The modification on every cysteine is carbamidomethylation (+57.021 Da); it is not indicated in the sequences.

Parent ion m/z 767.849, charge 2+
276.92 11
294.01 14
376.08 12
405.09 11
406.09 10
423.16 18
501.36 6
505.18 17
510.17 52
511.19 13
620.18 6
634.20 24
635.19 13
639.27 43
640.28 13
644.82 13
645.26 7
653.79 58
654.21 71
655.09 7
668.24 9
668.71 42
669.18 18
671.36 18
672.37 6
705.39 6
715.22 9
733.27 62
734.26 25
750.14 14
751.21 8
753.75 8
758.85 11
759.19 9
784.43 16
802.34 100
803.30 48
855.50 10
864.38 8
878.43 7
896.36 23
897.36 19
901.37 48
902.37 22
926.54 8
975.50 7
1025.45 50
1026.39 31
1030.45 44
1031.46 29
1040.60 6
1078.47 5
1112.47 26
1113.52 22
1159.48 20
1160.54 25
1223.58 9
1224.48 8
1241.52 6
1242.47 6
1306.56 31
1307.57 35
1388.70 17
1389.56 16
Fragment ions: 294.01 = y2 | 376.08 = b3 | 405.09 = y3-H2O | 423.16 = y3 | 505.18 = b4 | 510.17 = y4 | 511.19 = y4+i | 634.20 = b5 | 635.19 = b5+i | 639.27 = y5 | 640.28 = y5+i | 644.82 = y10-H2O²⁺ | 654.21 = y10²⁺ | 705.39 = a6 | 715.22 = b6-H2O | 733.27 = b6 | 734.26 = b6+i | 758.85 = parent-H2O²⁺ | 802.34 = y6 | 803.30 = y6+i | 878.43 = b7-H2O | 896.36 = b7 | 901.37 = y7 | 902.37 = y7+i | 1025.45 = b8 | 1026.39 = b8+i | 1030.45 = y8 | 1031.46 = y8+i | 1112.47 = b9 | 1113.52 = b9+i | 1159.48 = y9 | 1241.52 = b10 | 1242.47 = b10+i | 1306.56 = y10 | 1388.70 = b11 | 1389.56 = b11+i
Candidates:
1. DIFEEVYESEFK, 99%
Modifications: none
Calculated mass: 1533.6875 Da
Explained intensity: 71%
Bonds covered: 10 of 11
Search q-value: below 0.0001

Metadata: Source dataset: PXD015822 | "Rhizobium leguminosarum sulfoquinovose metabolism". The origin of the sample is Rhizobium cf. leguminosarum. Sample conditions: material: whole cell lysate; treatment: sulfoquinovose. Enzyme: trypsin. Acquisition: CID on LTQ Orbitrap Elite. The fragment scans are low resolution (about ±0.5 m/z).